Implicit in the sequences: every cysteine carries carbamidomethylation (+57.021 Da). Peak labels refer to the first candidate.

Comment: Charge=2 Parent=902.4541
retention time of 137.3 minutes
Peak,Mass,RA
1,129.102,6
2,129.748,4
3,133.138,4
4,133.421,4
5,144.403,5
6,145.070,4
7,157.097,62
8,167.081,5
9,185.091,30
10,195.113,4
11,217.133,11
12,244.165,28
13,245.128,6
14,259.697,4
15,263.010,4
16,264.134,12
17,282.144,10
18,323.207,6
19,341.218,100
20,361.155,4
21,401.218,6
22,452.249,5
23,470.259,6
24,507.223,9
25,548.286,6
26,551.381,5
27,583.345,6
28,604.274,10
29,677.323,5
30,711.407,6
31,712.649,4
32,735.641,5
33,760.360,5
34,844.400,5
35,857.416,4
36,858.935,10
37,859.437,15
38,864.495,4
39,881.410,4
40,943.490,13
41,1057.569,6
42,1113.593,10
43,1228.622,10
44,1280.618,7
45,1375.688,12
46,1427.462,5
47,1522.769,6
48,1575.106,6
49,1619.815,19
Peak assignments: 129.102 y_1-H2O, 157.097 a_2, 167.081 b_2-H2O, 185.091 b_2, 195.113 int. PP, 217.133 int. PF-CO, 244.165 y_2, 245.128 int. PF, 264.134 b_3-H2O, 282.144 b_3, 323.207 y_3-H2O, 341.218 y_3, 361.155 int. TMQ, 452.249 y_4-H2O, 470.259 y_4, 507.223 int. PFFD, 583.345 y_5, 604.274 int. PPFFD, 711.407 y_6, 858.935 y_15++, 859.437 y_15++ M+1, 943.490 y_8, 1113.593 y_10, 1228.622 y_11, 1375.688 y_12, 1522.769 y_13, 1619.815 y_14
Possible sequences:
- SPPFFDGLTMQLEPPK: 99%
Modifications: none
Elemental formula: C84H126N18O24S
Bond coverage: 12 of 15
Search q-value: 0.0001
Protein match: Cytoplasmic aconitate hydratase (ACO1, A0A671UBX0)
Location: 665-680
Protein's organism: Sparus aurata
Measured neutral mass: 1802.894 Da
Stretches of unproven order: G7-L8, T9-M10, P15-K16

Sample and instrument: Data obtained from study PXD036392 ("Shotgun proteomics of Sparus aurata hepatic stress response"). Sample organism: Sparus aurata. Liver proteins extracted in urea/thiourea/CHAPS, cleaned up, SP3 digestion with Trypsin/LysC; 500 ng peptides on nanoLC (50 cm C18 EASY-Spray) coupled to Q Exactive, positive-mode DDA top-10 HCD, label-free. Experimental condition: material: liver; trial: overcrowding; time: 54 days. The proteins were cleaved with trypsin. Acquisition instrument: Q Exactive.